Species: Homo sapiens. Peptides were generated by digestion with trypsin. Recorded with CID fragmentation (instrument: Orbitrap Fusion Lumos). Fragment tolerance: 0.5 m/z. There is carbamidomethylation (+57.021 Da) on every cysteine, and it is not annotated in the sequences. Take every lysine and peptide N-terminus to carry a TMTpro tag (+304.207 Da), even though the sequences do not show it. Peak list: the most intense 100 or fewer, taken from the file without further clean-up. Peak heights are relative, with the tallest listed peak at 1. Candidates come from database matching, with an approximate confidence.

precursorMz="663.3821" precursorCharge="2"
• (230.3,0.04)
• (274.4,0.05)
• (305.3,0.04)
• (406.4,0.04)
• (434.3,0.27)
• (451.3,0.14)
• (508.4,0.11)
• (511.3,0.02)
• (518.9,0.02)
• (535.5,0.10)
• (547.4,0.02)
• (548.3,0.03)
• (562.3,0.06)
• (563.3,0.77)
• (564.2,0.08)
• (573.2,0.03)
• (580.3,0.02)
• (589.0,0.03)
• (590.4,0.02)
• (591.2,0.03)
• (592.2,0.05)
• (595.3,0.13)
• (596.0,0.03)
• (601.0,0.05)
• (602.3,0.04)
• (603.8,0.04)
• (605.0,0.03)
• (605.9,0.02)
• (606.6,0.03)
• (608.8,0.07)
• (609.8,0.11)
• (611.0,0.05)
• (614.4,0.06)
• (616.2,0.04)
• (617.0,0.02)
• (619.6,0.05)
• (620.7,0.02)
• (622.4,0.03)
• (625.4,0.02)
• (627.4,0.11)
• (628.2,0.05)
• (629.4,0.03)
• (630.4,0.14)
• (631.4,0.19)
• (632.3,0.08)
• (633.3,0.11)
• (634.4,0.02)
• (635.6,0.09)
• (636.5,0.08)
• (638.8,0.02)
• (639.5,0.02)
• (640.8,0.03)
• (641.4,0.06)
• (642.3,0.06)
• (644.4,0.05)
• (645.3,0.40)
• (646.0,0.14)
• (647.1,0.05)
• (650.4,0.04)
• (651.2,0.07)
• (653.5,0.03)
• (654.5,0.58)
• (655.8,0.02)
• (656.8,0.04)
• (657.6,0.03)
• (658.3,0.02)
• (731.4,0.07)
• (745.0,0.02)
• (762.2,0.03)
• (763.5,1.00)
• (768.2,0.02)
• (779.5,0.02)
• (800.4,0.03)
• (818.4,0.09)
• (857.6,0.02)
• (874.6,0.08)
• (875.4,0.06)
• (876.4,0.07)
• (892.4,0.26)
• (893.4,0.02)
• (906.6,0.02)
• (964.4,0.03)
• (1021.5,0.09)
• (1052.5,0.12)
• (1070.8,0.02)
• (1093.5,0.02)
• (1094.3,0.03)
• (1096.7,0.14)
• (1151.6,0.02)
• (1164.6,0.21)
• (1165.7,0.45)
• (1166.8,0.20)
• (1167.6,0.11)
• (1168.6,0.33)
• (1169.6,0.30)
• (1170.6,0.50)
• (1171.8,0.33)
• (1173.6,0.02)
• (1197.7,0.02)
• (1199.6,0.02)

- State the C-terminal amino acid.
  Lysine, symbol K.

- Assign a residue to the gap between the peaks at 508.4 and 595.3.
  A difference of 86.9 is observed; it matches serine (S), residue mass 87.0.

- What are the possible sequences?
  EEPASGK
Posterior probability: 95%
Close rivals: none found

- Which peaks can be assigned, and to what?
  763.5 y5, 563.3 b2, 654.5 p-H2O^2, 434.3 b1, 892.4 y6, 451.3 y1, 595.3 y3, 508.4 y2, 818.4 b5, 874.6 y6-H2O, 564.2 b2 13C, 731.4 b4, 406.4 a1, 800.4 b5-H2O, 893.4 y6 13C

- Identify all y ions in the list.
  y1, y2, y3, y5 and y6.